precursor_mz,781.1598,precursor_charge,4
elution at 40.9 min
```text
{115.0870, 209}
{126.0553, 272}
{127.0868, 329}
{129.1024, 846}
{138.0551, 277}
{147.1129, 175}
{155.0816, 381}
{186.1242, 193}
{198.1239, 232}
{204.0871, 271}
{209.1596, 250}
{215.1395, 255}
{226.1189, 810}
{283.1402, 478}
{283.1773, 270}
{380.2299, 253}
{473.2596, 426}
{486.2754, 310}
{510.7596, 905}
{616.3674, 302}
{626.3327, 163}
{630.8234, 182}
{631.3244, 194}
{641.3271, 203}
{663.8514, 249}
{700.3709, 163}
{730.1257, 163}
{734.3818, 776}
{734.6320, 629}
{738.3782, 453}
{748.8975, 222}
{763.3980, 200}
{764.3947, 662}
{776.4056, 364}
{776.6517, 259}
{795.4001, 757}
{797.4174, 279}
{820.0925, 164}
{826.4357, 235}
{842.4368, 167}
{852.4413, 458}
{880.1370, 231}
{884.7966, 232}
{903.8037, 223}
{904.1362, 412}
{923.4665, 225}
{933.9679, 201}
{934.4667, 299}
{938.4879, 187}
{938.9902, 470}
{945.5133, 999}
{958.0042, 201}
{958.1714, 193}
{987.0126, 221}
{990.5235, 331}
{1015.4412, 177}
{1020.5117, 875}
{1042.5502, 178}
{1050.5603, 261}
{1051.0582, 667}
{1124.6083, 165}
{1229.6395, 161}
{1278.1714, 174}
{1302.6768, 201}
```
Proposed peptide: KPQGPPQQGGNRPQGPPPPGKPQGPPPQGDK via the M+1 peak (confidence 90%)
Modifications: none
Calculated mass: 3119.6013 Da
Intensity explained: 47%
Protein match: Basic salivary proline-rich protein 1 (PRB1, P04280)
Residues: 239-269
Neutral mass: 3120.610 Da (M+1 peak)
Order not shown by the fragments: K1-G4, P5-R12, P13-G15, P19-G20, P26-D30
Annotation:
y1-H2O 129.1024
y1 147.1129
int. PQG 283.1402
int. PGK 283.1773
int. PPGK 380.2299
y10^2+ 510.7596
y6 641.3271
y14^2+ 700.3709
y7 738.3782
y15^2+ 748.8975
b15^2+ 764.3947
prec-H2O^4+ 776.4056
prec-NH3^4+ 776.6517
y8 795.4001
y16^2+ 797.4174
b17-H2O^2+ 852.4413
y27^3+ 904.1362
y9 923.4665
y19^2+ 938.4879
y19^2+ iso1 938.9902
b20^2+ 987.0126
y10 1020.5117
b21-NH3^2+ 1042.5502
b21^2+ 1051.0582
y13 1302.6768

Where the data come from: This one is from Homo sapiens. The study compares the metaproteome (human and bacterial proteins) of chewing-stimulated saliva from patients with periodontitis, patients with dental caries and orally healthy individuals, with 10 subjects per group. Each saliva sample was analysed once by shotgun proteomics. Conditions of this sample: material: stimulated saliva; extract: LysC and trypsin digest; method: nano-LC C18 reversed phase, Q Exactive HF, top12 DDA HCD. Fragment ions were generated by HCD.